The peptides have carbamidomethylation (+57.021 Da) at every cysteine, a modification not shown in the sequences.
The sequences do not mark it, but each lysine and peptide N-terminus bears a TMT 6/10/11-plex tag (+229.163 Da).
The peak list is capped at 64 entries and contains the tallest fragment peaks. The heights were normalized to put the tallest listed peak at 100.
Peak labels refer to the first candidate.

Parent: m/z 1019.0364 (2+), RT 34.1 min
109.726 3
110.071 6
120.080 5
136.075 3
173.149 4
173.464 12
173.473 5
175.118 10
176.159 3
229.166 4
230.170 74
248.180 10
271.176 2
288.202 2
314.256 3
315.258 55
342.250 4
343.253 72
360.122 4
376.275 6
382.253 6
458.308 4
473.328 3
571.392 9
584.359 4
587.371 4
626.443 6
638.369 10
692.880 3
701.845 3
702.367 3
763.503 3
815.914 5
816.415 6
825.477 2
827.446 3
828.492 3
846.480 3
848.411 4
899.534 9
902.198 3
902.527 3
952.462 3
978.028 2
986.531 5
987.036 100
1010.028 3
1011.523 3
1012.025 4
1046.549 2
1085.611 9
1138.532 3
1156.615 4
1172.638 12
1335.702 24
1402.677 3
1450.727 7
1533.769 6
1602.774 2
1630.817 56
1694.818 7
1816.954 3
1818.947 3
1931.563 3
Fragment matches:
m/z 175.118: y1 +R
m/z 288.202: y2 +I
m/z 458.308: y4 +GL
m/z 571.392: y5 +L
m/z 828.492: y7 +QE
m/z 899.534: y8 +A
m/z 1085.611: y9 +W
m/z 1172.638: y10 +S
m/z 1335.702: y11 +Y
m/z 1450.727: y12 +D
m/z 1694.818: y14 +PM[Oxidation]
m/z 343.253: b1 +I
m/z 702.367: b4 +PM[Oxidation]D
m/z 952.462: b6 +YS
m/z 1138.532: b7 +W
m/z 271.176: y2-NH3
m/z 1533.769: y13-CH4SO
m/z 1630.817: y14-CH4SO
m/z 638.369: b4-CH4SO
m/z 1402.677: b10-CH4SO
m/z 315.258: a1
m/z 987.036: precursor-CH4SO++
m/z 1010.028: precursor-H2O++
m/z 360.122: PM[Oxidation]D internal
m/z 136.075: Imm-Y
m/z 230.170: tag ion
Hits:
1. IPM[Oxidation]DYSWAQELGLIR | 99%
Mods: oxidation on M3
Elemental formula: C90[13C]4H146N21[15N]O26S
Calculated monoisotopic mass: 2036.0604 Da
Mass error: -1.1 ppm
Matched intensity: 76%
Backbone bonds with an ion: 11 of 14
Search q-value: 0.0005
Measured neutral mass: 2036.058 Da
Order taken from the database: P2-M3, Q9-E10, G12-L13

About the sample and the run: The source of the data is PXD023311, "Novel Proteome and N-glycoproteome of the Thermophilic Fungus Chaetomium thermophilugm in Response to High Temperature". Sampled organism(s): Thermochaetoides thermophila. Experimental condition: strain: CGMCC 3.17990; material: mycelium; medium: CCM medium; time: 3 days growth; temperature: 30, 50 and 55 °C mixed in one TMT set; fraction: 16. Proteolysis: trypsin. MS2 spectra: HCD, acquired on Q Exactive Plus.